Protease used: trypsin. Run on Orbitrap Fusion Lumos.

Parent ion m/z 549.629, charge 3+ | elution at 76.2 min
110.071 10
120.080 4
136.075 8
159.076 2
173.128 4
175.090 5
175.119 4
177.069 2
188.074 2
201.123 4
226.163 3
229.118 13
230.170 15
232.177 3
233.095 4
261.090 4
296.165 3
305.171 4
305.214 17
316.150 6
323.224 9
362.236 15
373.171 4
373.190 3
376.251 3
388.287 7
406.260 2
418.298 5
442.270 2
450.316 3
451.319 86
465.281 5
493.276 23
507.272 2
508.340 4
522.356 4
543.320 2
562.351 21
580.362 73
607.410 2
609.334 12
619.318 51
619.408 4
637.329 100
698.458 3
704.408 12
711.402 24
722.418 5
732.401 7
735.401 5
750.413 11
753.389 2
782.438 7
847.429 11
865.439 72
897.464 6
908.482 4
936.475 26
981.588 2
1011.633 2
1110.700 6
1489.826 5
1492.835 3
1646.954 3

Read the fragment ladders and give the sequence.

In neutral form, the 3+ precursor at m/z 549.629 has a mass of 1645.865 Da.

y series from the C-terminal end, starting value H2O + H+ (19.018):
y1 451.319: +432.301 = K(+304.21)
y2 580.362: +129.043 = E
y3 711.402: +131.040 = M
y4 782.438: +71.036 = A
y5 897.464: +115.026 = D
How far from the last y ion to MH+? 749.41 = a gap of unknown composition

b ladder as read from the N-terminus, with a proton (1.007) as the base:
b1 362.236: +361.229 = G with the terminal +304.21
b2 493.276: +131.040 = M
b4 637.329: +144.053 = maybe G + S; order not shown
b5 750.413: +113.084 = L/I
b6 865.439: +115.026 = D
b7 936.475: +71.036 = A
The gap from the last b ion to the whole peptide (MH+, less water) is 692.39, which corresponds to a gap of unknown composition

Reading, N- to C-terminus: (+304.21)-GM[gap 144.053]LDAMEK(+304.21) (unresolved stretches are given as masses). L = Leu or Ile.

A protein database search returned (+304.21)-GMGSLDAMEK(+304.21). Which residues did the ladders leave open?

144.053 = GS (calculated 144.053)
Total: 1645.866 Da calculated, 1645.865 Da from the precursor.

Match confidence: secure, 99%
Fragment ions:
y1+	451.319
y1++	226.163
y2+	580.362
y3+	711.402
y4+	782.438
y5+	897.464
b1+	362.236
b2+	493.276
b4+	637.329
b5+	750.413
b6+	865.439
b7+	936.475
y2-H2O+	562.351
b4-H2O+	619.318
b5-H2O+	732.401
b6-H2O+	847.429
a2+	465.281
a4+	609.334
a5+	722.418
a7+	908.482
int. SL-CO	173.128
int. SL	201.123
int. LD	229.118
int. ME-CO	233.095
int. ME	261.090
int. SLD	316.150
int. GSLD	373.171
whole tag	305.214